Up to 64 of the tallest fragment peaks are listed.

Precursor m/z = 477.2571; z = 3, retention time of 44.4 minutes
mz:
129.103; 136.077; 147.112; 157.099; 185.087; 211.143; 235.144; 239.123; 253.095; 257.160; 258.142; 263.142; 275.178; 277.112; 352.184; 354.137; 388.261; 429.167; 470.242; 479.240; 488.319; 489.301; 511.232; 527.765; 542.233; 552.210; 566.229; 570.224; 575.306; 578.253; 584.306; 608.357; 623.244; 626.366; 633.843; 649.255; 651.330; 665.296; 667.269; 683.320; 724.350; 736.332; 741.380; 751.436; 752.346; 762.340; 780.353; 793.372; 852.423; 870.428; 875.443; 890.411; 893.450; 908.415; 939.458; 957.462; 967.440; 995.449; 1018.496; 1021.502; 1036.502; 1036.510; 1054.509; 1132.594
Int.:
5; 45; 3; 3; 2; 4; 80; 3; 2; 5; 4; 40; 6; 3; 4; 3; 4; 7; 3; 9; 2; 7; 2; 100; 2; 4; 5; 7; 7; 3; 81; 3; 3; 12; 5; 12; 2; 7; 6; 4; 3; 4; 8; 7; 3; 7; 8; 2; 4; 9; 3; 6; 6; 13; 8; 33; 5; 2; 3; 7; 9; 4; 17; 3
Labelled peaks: 129.103: y1-18; 136.077: immonium Y; 147.112: y1; 211.143: LP internal; 235.144: a2; 253.095: DH internal; 257.160: y2-18; 258.142: y2-17; 263.142: b2; 388.261: y3; 429.167: PSED internal; 479.240: y8^2+; 489.301: y4; 527.765: y9^2+; 575.306: y10-18^2+; 584.306: y10^2+; 608.357: y5-18; 626.366: y5; 633.843: y11^2+; 667.269: PSEDHT internal; 724.350: y6-17; 741.380: y6; 852.423: y7-18; 870.428: y7; 939.458: y8-18; 957.462: y8; 1036.502: y9-18; 1054.509: y9
First choice: YVLPSEDHTIQK [very high]
Modified residues: none
Molecular formula: C64H100N16O21
Precursor error: +17.2 ppm
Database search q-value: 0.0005
Precursor neutral mass: 1428.749 Da

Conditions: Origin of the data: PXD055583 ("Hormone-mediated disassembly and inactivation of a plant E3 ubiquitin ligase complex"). Taxon: Arabidopsis thaliana. The protease here was trypsin. Instrument | TripleTOF 5600.